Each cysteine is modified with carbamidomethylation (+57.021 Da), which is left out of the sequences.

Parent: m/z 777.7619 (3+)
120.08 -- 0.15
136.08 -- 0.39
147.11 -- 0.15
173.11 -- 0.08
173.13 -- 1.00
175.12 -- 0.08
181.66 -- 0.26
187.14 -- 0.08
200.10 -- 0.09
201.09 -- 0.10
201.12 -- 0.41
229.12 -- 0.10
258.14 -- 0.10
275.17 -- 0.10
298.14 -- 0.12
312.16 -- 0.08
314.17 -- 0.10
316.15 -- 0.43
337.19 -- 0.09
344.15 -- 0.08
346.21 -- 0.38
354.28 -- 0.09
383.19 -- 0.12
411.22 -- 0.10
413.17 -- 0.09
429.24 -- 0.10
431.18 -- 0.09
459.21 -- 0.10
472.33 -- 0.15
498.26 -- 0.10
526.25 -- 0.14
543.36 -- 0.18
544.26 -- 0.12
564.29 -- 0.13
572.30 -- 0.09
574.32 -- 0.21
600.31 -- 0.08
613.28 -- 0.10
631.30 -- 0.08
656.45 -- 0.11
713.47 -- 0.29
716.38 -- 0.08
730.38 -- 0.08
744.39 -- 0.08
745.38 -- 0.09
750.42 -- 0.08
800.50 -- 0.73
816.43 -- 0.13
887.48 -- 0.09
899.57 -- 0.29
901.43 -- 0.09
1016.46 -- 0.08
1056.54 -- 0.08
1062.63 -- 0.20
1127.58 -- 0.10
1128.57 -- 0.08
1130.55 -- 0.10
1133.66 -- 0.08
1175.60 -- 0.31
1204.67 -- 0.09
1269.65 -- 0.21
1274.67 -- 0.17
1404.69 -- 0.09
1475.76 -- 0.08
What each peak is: imm(F) = 120.08; imm(Y) = 136.08; y1 = 175.12; SGL internal = 258.14; b4 = 383.19; y4 = 472.33; y5 = 543.36; y6 = 656.45; y7 = 713.47; y8 = 800.50; y9 = 899.57; b11 = 1056.54; y10 = 1062.63; b12 = 1127.58; y11 = 1133.66; b14 = 1269.65
Putative peptide: EGPVPIAGTSFAAAYVSGLAALLR
Probability correct: 99%
Formula: C107H171N27O31
Calculated monoisotopic mass: 2330.2634 Da
Explained intensity: 32%
Backbone bonds with an ion: 12 of 23
Observed mass: 2330.264 Da
Stretches of unproven order: E1-V4, P5-F11, A21-L23

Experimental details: Species: Mycobacterium tuberculosis H37Rv. Proteolysis: trypsin. Mass spectrometer used: Orbitrap Eclipse.